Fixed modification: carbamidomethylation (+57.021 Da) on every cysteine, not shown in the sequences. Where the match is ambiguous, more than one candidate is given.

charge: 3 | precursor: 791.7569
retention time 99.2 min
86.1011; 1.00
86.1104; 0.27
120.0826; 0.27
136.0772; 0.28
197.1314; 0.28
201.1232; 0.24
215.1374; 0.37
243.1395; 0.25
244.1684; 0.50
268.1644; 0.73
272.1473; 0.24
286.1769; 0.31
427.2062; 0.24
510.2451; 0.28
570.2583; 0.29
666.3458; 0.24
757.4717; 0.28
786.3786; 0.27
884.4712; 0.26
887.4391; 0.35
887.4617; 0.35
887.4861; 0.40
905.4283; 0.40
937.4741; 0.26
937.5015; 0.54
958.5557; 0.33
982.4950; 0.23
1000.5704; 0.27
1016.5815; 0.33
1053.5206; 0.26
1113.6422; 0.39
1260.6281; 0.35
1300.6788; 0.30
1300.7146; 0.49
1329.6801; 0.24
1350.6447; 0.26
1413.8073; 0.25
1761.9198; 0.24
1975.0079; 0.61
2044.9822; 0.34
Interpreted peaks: 887.4861 = y8 | 1000.5704 = y9 +I | 1113.6422 = y10 +L | 937.5015 = y16 2+ | 905.4283 = b7 | 1260.6281 = b10 +LLE | 887.4391 = b7-H2O | 136.0772 = immonium Y
Candidates, best first:
1. IKEEYQNLLELIDDLNGILK: 65%

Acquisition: Experimental condition: organism: Helicobacter pylori. Enzymatic digestion was performed using trypsin.